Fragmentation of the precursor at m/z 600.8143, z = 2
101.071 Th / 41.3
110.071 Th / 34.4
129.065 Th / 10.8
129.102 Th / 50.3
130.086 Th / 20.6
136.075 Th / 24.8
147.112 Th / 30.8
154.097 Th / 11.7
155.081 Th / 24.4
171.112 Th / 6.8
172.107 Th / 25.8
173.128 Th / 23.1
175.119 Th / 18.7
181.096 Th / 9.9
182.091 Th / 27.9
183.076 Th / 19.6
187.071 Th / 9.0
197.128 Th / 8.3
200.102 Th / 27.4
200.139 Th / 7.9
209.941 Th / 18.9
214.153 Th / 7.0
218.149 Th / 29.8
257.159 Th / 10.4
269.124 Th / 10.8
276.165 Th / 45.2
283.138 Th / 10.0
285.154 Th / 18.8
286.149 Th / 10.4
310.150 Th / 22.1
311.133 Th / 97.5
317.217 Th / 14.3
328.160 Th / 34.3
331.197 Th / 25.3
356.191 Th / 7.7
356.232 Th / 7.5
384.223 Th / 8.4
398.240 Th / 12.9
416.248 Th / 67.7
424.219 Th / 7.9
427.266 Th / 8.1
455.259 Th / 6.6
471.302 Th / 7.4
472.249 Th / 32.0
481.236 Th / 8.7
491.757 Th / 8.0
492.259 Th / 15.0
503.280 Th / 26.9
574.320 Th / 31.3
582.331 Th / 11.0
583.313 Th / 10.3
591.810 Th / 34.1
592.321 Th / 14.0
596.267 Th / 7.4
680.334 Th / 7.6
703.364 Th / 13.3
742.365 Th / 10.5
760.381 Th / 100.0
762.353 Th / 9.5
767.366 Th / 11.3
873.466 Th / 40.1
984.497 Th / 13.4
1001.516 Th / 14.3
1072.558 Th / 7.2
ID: QAQLGEASPTAK
Assignment confidence: 99%
PTMs: none; Elemental formula: C50H85N15O19; Matched intensity: 65%; Bonds covered: 10 of 11; Stretches of unproven order: P9-T10
Fragment annotation: a1 at 101.071, y1-H2O at 129.102, y1-NH3 at 130.086, y1 at 147.112, int. LG at 171.112, a2 at 172.107, b2-H2O at 182.091, b2-NH3 at 183.076, int. GE at 187.071, b2 at 200.102, y2-H2O at 200.139, y2 at 218.149, b3-H2O at 310.150, b3-NH3 at 311.133, b3 at 328.160, y4-H2O at 398.240, y4 at 416.248, b4-NH3 at 424.219, b5-NH3 at 481.236, y10-H2O 2+ at 492.259, y5 at 503.280, y6 at 574.320, precursor-H2O 2+ at 591.810, b7-H2O at 680.334, y7 at 703.364, y8-H2O at 742.365, y8 at 760.381, b8-H2O at 767.366, y9 at 873.466, y10-NH3 at 984.497, y10 at 1001.516, y11 at 1072.558

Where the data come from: For digestion, trypsin was used. What were the spectra measured on? Q Exactive HF.